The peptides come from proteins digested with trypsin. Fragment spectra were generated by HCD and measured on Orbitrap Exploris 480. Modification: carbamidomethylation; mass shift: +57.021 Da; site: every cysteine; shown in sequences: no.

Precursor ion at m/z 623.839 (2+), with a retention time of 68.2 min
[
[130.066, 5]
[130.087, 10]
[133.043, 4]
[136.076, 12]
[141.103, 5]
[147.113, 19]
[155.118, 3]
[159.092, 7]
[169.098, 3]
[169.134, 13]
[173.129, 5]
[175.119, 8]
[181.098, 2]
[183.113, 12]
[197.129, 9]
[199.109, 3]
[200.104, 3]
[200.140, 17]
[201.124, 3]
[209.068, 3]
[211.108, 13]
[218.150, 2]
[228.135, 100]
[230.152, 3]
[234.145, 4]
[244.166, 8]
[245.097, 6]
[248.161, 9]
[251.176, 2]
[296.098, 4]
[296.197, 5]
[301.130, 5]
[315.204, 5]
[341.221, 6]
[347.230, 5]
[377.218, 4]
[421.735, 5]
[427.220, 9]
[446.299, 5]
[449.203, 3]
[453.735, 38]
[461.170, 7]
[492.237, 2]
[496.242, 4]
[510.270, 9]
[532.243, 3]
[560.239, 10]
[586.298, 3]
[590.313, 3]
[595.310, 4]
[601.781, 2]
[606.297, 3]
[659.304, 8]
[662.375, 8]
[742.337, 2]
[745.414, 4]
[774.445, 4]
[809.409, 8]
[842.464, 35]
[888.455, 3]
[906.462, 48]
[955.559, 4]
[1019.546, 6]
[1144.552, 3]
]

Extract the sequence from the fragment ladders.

Neutral mass 1245.663 Da (precursor m/z 623.839, 2+).

y-ion series, C-terminus onward, starting at 19.018 (water plus a proton):
y1 147.113: +128.095 = K
y2 248.161: +101.048 = T
y3 347.230: +99.069 = V
y4 446.299: +99.069 = V
y6 662.375: +216.076 = a gap consistent with D + T, or E + S
y7 809.409: +147.034 = M(+15.99)
y8 906.462: +97.053 = P
y9 1019.546: +113.084 = L/I
MH+ minus the last y ion: 227.12 = a gap consistent with A + R, or L/I + N, or Q + V

b-ion series, N-terminus onward, starting at 1.007 (a proton):
b2 228.135: +227.128 = a gap consistent with A + R, or L/I + N, or Q + V
b3 341.221: +113.086 = L/I

Putting the steps together: <gap 227.128>LPM(+15.99)<gap 216.076>VVTK. This is not a full sequence. Mass does not tell L from I, so L stands for either.

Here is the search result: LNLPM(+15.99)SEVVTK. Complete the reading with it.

LN weighs 227.127, for the gap of 227.128.
SE weighs 216.075, for the gap of 216.076.
Total: 1245.664 Da calculated, 1245.663 Da from the precursor.

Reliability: confident
Ions assigned: 130.087: y1-NH3, 147.113: y1, 173.129: int(VT-CO), 183.113: int(VT-H2O), 200.140: a2, 201.124: int(VT), 211.108: b2-NH3, 228.135: b2, 230.152: y2-H2O, 245.097: int(PM(+15.99)), 248.161: y2, 341.221: b3, 347.230: y3, 421.735: y8-CH4SO++, 446.299: y4, 453.735: y8++, 461.170: int(PM(+15.99)SE), 560.239: int(PM(+15.99)SEV), 659.304: int(PM(+15.99)SEVV), 662.375: y6, 745.414: y7-CH4SO, 809.409: y7, 842.464: y8-CH4SO, 888.455: y8-H2O, 906.462: y8, 1019.546: y9